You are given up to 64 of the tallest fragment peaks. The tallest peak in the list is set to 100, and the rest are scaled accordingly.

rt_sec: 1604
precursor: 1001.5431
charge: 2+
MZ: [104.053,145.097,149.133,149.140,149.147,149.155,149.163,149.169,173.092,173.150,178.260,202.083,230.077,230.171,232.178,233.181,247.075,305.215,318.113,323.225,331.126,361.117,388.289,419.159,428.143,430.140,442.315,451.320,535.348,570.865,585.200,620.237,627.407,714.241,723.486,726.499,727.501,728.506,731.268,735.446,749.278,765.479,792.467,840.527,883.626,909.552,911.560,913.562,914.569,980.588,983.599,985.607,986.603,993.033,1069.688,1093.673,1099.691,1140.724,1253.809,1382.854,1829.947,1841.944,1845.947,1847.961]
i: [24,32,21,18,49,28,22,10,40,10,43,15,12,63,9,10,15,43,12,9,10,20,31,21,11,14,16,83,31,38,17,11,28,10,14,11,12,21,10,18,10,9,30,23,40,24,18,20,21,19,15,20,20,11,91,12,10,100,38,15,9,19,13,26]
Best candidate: TAMDNSEIAGEK[+304.2071]K[+304.2071]
Conf.: 0.99
Calculated monoisotopic mass: 2001.0698 Da | Matched intensity: 45% | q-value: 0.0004 | Protein: MICOS complex subunit Mic60 (Immt, Q8CAQ8) | Location: 257-269 | Species: Mus musculus | Measured neutral mass: 2001.072 Da | Residues the ladder does not order: T1-A2, M3-D4, G10-E11
Fragment ions: y(5) (1140.724), y(4) (1069.688), y(1) (451.320), cleaved tag (305.215), b(2) (173.092), y(2) (883.626), y(6) (1253.809), a(2) (145.097), y(9)++ (792.467), y(6)++ (627.407), Imm-M (104.053), b(4) (419.159), int. MDN (361.117), y(8)++ (735.446), y(7) (1382.854), int. AMD (318.113), b(6) (620.237), prec-NH3++ (993.033), int. NSE (331.126), b(7) (749.278), b(7)-H2O (731.268)

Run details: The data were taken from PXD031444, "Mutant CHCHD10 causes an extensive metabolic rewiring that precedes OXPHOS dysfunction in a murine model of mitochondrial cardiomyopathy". The sample was taken from Mus musculus. The digestion used trypsin. The peptide ions were fragmented by HCD; the mass spectrometer was Orbitrap Fusion Lumos.